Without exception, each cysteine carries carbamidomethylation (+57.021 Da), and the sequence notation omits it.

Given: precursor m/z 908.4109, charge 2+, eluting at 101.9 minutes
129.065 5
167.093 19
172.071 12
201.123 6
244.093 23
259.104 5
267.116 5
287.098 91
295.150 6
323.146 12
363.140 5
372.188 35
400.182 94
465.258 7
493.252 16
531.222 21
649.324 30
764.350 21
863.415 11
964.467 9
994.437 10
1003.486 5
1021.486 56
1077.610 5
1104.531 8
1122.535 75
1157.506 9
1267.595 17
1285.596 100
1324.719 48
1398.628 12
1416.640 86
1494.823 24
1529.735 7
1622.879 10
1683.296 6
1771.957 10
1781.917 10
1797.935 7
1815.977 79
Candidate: [+43.0058]-GADIMYTGTVDCWRK
Posterior probability: 90%
Mods: carbamylation on the N-terminus | Theoretical neutral mass: 1814.8080 Da | Precursor mass error: -0.4 ppm | Backbone bonds with an ion: 10 of 14 | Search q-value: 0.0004 | Protein: ADP/ATP translocase 1 (Slc25a4, Q05962) | Position in protein: 246-260 | Organism: Rattus norvegicus | Order not shown by the fragments: G1-A2, C12-K15
Explained peaks: {"172.071": "b2", "201.123": "int(TV)", "259.104": "a3", "287.098": "b3", "372.188": "a4", "400.182": "b4", "531.222": "b5", "649.324": "y4", "764.350": "y5", "863.415": "y6", "964.467": "y7", "1021.486": "y8", "1104.531": "y9-H2O", "1122.535": "y9", "1267.595": "y10-H2O", "1285.596": "y10", "1398.628": "y11-H2O", "1416.640": "y11", "1529.735": "y12"}

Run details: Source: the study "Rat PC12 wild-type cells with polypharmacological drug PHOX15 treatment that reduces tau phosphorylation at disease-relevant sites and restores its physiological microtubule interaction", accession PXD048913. The sample originates from Rattus norvegicus. Proteolytic enzyme: trypsin. The instrument used was Q Exactive.